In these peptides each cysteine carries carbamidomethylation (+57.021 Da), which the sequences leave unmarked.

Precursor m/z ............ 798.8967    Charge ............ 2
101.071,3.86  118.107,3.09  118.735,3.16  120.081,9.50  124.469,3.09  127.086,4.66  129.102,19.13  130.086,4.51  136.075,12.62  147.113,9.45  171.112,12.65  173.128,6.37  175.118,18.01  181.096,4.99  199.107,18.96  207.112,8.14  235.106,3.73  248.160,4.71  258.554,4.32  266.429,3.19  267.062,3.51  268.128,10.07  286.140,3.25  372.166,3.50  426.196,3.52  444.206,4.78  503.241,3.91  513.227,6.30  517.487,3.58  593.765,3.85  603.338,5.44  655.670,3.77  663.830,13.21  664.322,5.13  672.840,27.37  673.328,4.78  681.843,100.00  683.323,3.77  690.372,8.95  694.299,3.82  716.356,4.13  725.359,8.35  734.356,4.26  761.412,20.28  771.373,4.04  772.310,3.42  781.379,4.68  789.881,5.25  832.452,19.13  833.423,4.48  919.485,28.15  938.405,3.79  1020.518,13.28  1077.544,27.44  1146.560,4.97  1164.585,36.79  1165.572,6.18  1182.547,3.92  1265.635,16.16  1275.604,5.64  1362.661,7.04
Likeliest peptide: FSPTSGTSAASSEVLR [0.99]
Modifications: none
Formula: C67H109N19O26
Share of listed intensity explained: 71%
Measured neutral mass: 1595.779 Da
Peak identities: {"681.843": "y14(2+)", "1164.585": "y12", "919.485": "y9", "1077.544": "y11", "672.840": "y14-H2O(2+)", "761.412": "y7", "832.452": "y8", "199.107": "int. PT", "175.118": "y1", "1265.635": "y13", "1020.518": "y10", "171.112": "int. PT-CO", "268.128": "int. SPT-H2O", "120.081": "Imm-F", "690.372": "y6", "725.359": "y15(2+)", "207.112": "a2", "1362.661": "y14", "603.338": "y5", "789.881": "p-H2O(2+)", "181.096": "int. PT-H2O", "1146.560": "y12-H2O", "444.206": "int. PTSGT", "673.328": "y14-NH3(2+)", "716.356": "y15-H2O(2+)", "235.106": "b2", "286.140": "int. SPT"}

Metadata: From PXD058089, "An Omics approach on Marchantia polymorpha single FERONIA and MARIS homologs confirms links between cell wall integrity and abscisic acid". The sample analysed here came from Marchantia polymorpha. Recorded for this sample: run type: fraction series; material: thallus with rhizoids; pooled conditions: Tak-1, Tak-2, Mpfer-1, Mpmri-1; extract: strong cation exchange fractionation; fraction: SCX fraction 5. enzyme=trypsin. Data were collected with HCD fragmentation on Q Exactive Plus.